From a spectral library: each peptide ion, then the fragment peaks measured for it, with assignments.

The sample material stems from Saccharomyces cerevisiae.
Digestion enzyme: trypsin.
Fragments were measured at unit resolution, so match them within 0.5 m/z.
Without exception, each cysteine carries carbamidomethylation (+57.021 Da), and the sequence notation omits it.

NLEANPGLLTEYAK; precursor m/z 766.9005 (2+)
200.2,"26" a2 or y2-H2O
212.2,"7"
226.2,"6"
228.2,"5" b2
284.2,"5"
288.2,"7"
297.2,"8"
311.2,"14"
316.2,"5"
327.2,"5"
343.2,"5"
344.2,"5"
352.2,"21"
357.2,"89" b3
358.2,"15" b3 iso1
366.2,"7"
372.2,"5"
381.3,"7" y3
382.2,"8"
383.2,"7"
394.2,"13"
398.3,"5"
401.3,"6"
407.2,"6"
423.2,"5"
428.3,"48" b4
429.3,"23"
437.2,"5"
447.8,"5" y8 2+
451.3,"8"
461.3,"5"
480.2,"20"
496.8,"9"
497.3,"18"
498.4,"8"
508.2,"18"
514.3,"14" a5
524.3,"6" b5-H2O
525.3,"30" b5-NH3
526.3,"6" b5-NH3 iso1
542.3,"70" b5
543.3,"20" b5 iso1
550.3,"10"
553.8,"15"
575.4,"5"
578.8,"7"
579.8,"6"
581.3,"5"
610.4,"5"
611.3,"46" y5
611.4,"5"
611.8,"5"
612.3,"10"
628.4,"11"
639.3,"8" b6
644.8,"5"
645.4,"5"
666.3,"6"
670.8,"5"
677.9,"6"
679.3,"5" b7-NH3
680.3,"9"
701.4,"6"
707.4,"5" y6-NH3
710.4,"5"
712.4,"7"
715.4,"5"
724.4,"26" y6
725.4,"11" y6 iso1
744.9,"6"
748.9,"5"
749.4,"6"
749.9,"6"
757.9,"6" precursor-H2O 2+
758.4,"9"
758.4,"6"
758.9,"25"
759.9,"5"
768.9,"13"
769.5,"9"
774.4,"8"
781.5,"5" a8
792.4,"8" b8-NH3
796.5,"5"
809.5,"7" b8
810.5,"8"
845.5,"8"
874.5,"14"
888.5,"9"
895.5,"11"
991.6,"100" y9
992.6,"54" y9 iso1
993.6,"6"
993.6,"16"
1105.6,"24" y10
1107.6,"11"
1176.7,"14" y11
1178.7,"14"
1305.7,"14" y12
1307.7,"5"
Match confidence: confident

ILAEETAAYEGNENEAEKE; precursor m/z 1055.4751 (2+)
228.2,"20"
275.9,"13"
276.2,"20" y2
298.3,"21" b3
331.2,"12"
356.3,"13"
360.2,"14"
376.2,"12"
387.2,"21" y3-H2O
398.2,"14"
405.2,"14" y3
405.2,"9"
415.3,"14"
427.3,"12" b4
427.3,"10"
428.3,"12"
444.3,"9"
452.3,"12"
458.3,"13" y4-H2O
470.3,"10"
476.3,"83" y4
483.3,"11"
485.3,"13"
486.3,"20"
503.3,"11"
526.3,"10"
527.3,"11"
529.4,"10"
538.3,"12" b5-H2O
544.3,"10"
553.4,"13"
556.3,"14" b5
557.3,"48"
558.3,"13"
573.3,"11"
573.3,"16"
597.3,"12"
597.3,"11"
598.3,"11"
605.3,"42" y5
606.3,"34"
613.4,"9"
629.4,"20" a6
639.4,"19" b6-H2O
640.3,"9" b6-H2O iso1
640.4,"13"
657.4,"35" b6
658.4,"12" b6 iso1
669.4,"12"
686.4,"21"
686.4,"15"
701.4,"11"
710.4,"12"
710.4,"24" b7-H2O
719.4,"30" y6
720.4,"9" y6 iso1
727.3,"10" y13 2+
728.4,"14"
728.4,"52" b7
729.4,"20" b7 iso1
762.4,"11"
771.5,"11" a8
799.5,"100" b8
800.5,"17" b8 iso1
808.4,"14"
812.9,"13"
835.4,"13"
848.4,"10" y7
849.4,"23"
849.4,"10"
850.4,"12"
873.4,"12"
890.4,"10"
907.4,"21"
917.9,"20"
928.4,"13"
933.4,"13"
937.5,"9"
942.4,"19" y17 2+
942.9,"14"
943.4,"21"
962.5,"11" b9 or y8
962.5,"63"
982.5,"13"
989.0,"17"
1000.0,"11"
1012.0,"9"
1018.6,"20"
1019.5,"12" y9
1020.5,"23"
1046.2,"20"
1046.5,"36" precursor-H2O 2+
1047.0,"50"
1047.5,"31"
1048.0,"10"
1057.5,"9"
1148.5,"14" y10
1150.5,"22"
1311.6,"10"
1311.6,"13" y11
Match confidence: confident